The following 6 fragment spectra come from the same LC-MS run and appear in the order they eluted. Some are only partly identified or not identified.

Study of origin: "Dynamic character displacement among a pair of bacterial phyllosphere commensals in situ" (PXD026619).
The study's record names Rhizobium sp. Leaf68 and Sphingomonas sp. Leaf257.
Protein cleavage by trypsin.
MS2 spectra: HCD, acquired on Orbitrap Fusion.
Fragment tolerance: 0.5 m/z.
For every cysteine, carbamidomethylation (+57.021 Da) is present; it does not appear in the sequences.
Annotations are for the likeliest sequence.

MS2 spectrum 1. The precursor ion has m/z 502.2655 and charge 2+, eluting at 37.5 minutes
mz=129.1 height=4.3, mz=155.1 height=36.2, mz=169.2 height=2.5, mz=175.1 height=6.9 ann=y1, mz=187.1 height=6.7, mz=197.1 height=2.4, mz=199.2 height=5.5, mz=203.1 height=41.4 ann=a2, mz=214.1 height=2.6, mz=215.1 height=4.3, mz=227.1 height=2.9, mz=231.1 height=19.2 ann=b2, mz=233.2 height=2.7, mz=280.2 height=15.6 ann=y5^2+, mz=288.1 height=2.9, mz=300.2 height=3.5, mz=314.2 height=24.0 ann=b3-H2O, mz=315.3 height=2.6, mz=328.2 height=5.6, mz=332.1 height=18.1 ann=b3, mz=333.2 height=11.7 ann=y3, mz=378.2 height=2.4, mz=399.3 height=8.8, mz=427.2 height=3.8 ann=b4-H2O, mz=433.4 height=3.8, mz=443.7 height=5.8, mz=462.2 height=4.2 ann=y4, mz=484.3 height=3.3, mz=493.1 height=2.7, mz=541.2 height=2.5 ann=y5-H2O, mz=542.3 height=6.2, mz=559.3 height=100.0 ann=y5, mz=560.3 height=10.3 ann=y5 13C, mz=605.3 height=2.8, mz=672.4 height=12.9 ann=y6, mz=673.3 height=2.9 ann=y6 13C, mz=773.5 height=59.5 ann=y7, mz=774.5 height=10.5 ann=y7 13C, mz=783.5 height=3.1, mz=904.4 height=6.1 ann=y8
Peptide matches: {"VMTLPEGTR": "99%"}
Elemental formula: C42H74N12O14S; Protein: UvrABC system protein A (uvrA, A0A7Y7QTG7); Neutral mass: 1002.516 Da; Residues whose order the peaks leave open: G7-T8

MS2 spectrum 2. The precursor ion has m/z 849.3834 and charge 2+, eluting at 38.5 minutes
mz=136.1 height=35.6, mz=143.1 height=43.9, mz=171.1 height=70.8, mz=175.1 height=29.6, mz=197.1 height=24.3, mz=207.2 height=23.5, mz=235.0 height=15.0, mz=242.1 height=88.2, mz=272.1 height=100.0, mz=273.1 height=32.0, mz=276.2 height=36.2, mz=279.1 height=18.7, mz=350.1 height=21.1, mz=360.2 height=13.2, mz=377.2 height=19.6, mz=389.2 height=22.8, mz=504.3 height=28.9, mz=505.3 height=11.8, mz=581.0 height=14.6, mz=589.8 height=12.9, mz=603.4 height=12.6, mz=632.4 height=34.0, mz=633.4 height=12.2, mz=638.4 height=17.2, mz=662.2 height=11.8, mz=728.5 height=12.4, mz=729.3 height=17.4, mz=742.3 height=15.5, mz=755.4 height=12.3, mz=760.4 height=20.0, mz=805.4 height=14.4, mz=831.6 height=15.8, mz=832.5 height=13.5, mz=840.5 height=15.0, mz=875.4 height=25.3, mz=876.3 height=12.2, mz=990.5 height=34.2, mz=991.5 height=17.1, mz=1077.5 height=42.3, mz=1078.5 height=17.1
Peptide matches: not identified
Neutral mass: 1696.752 Da

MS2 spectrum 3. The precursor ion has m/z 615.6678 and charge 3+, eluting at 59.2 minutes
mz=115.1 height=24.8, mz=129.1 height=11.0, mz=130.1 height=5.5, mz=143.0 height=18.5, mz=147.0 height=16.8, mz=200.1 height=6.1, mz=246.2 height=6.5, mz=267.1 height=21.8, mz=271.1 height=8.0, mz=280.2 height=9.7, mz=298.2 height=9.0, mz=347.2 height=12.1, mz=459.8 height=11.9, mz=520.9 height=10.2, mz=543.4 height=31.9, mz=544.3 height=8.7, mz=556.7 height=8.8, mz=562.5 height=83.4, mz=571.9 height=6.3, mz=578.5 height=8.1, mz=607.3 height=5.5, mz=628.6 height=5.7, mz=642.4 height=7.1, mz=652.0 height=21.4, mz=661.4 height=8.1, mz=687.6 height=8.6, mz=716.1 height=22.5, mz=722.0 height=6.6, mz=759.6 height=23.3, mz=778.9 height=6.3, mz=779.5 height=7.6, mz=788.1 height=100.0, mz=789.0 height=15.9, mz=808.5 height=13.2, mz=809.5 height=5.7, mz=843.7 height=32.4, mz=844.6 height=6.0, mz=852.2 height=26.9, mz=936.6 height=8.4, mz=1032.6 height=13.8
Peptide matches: not identified
Neutral mass: 1843.982 Da

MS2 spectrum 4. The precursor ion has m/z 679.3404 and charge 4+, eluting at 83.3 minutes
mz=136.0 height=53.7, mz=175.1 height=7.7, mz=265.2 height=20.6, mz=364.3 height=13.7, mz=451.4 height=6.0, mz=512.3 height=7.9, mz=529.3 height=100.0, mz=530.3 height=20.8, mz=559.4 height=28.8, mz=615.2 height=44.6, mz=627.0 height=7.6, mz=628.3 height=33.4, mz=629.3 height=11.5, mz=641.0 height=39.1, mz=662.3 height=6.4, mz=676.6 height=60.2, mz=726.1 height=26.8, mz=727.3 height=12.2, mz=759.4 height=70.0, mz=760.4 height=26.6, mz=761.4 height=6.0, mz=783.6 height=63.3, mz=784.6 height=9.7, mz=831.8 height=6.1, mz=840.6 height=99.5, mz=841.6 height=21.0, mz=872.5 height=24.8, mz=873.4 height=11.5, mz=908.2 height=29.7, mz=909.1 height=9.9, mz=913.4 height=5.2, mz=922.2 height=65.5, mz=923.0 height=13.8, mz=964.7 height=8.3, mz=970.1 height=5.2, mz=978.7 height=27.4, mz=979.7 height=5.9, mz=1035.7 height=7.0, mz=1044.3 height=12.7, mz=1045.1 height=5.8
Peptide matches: no confident match
Neutral mass: 2713.332 Da

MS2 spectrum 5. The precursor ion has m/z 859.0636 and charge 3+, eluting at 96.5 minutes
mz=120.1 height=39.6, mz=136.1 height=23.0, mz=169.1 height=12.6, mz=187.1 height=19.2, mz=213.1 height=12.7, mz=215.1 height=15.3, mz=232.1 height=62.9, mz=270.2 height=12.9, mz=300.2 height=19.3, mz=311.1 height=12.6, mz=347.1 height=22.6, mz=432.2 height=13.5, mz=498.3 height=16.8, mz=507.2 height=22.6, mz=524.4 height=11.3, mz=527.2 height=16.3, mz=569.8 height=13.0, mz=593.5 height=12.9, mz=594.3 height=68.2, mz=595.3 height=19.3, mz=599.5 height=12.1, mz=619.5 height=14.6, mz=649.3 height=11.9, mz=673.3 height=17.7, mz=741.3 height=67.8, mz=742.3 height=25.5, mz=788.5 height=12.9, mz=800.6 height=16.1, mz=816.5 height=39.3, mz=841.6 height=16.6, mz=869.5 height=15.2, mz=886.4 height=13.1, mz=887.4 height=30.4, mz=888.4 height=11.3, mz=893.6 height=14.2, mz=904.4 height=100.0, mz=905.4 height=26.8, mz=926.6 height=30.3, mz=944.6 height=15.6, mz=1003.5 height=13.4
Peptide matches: not identified
Neutral mass: 2574.169 Da

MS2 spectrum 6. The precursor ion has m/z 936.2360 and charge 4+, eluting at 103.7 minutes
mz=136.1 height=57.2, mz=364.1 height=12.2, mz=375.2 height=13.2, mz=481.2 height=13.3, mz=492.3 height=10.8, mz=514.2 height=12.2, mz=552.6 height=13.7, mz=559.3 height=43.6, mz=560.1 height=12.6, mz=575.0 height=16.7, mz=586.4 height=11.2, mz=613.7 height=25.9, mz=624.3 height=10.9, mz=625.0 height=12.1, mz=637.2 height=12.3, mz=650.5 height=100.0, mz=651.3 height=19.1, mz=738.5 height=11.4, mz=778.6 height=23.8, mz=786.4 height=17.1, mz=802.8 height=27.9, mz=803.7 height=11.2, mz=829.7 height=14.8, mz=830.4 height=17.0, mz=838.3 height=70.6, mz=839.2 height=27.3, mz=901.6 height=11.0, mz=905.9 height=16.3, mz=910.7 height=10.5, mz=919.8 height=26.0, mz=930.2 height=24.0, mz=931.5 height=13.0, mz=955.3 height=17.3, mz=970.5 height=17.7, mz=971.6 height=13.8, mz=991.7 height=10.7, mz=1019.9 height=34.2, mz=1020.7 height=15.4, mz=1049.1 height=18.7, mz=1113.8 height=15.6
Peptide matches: not identified
Neutral mass: 3740.915 Da